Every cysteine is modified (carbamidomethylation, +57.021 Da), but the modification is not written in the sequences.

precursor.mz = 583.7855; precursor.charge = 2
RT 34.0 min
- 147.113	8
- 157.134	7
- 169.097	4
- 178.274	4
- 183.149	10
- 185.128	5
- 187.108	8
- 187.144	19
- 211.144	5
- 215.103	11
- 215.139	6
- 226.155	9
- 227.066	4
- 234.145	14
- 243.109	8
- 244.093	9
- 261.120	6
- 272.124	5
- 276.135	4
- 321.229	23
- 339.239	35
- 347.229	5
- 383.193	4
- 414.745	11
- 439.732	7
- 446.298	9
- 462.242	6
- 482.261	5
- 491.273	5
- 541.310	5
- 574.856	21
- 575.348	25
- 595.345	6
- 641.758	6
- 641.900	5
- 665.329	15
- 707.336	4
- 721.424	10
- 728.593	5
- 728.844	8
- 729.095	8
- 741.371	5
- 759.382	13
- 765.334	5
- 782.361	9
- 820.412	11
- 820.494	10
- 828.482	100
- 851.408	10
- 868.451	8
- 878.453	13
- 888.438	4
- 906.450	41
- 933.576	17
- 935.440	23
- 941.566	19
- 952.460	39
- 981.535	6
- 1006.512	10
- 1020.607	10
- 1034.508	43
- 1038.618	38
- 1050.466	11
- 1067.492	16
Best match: VDGIRMSFQN (confidence 0.99)
Molecular formula: C49H79N15O16S
Calculated monoisotopic mass: 1165.5550 Da
Matched intensity: 34%
Protein match: AP-3 complex subunit delta-1 (AP3D1, O14617)
Location: 1074-1083
Stretches of unproven order: M6-S7
Peak labels:
- 147.113	8 = unknown
- 157.134	7 = unknown
- 169.097	4 = unknown
- 178.274	4 = unknown
- 183.149	10 = unknown
- 185.128	5 = unknown
- 187.108	8 = a(2)
- 187.144	19 = unknown
- 211.144	5 = unknown
- 215.103	11 = b(2)
- 215.139	6 = unknown
- 226.155	9 = unknown
- 227.066	4 = unknown
- 234.145	14 = unknown
- 243.109	8 = y(2)-H2O
- 244.093	9 = y(2)-NH3
- 261.120	6 = y(2)
- 272.124	5 = b(3)
- 276.135	4 = unknown
- 321.229	23 = unknown
- 339.239	35 = unknown
- 347.229	5 = unknown
- 383.193	4 = unknown
- 414.745	11 = unknown
- 439.732	7 = unknown
- 446.298	9 = unknown
- 462.242	6 = unknown
- 482.261	5 = unknown
- 491.273	5 = unknown
- 541.310	5 = b(5)
- 574.856	21 = unknown
- 575.348	25 = unknown
- 595.345	6 = unknown
- 641.758	6 = unknown
- 641.900	5 = unknown
- 665.329	15 = unknown
- 707.336	4 = unknown
- 721.424	10 = unknown
- 728.593	5 = unknown
- 728.844	8 = unknown
- 729.095	8 = unknown
- 741.371	5 = b(7)-H2O
- 759.382	13 = b(7)
- 765.334	5 = y(6)-NH3
- 782.361	9 = y(6)
- 820.412	11 = unknown
- 820.494	10 = unknown
- 828.482	100 = unknown
- 851.408	10 = unknown
- 868.451	8 = unknown
- 878.453	13 = a(8)
- 888.438	4 = b(8)-H2O
- 906.450	41 = b(8)
- 933.576	17 = unknown
- 935.440	23 = y(8)-NH3
- 941.566	19 = unknown
- 952.460	39 = y(8)
- 981.535	6 = unknown
- 1006.512	10 = a(9)
- 1020.607	10 = unknown
- 1034.508	43 = b(9)
- 1038.618	38 = unknown
- 1050.466	11 = y(9)-NH3
- 1067.492	16 = y(9)

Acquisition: Species in the dataset: Homo sapiens and Mus musculus. Recorded for this sample: genotype: JMJD5 catalytically dead mutant. Protease used: trypsin. Recorded with HCD fragmentation (instrument: Orbitrap Fusion Lumos).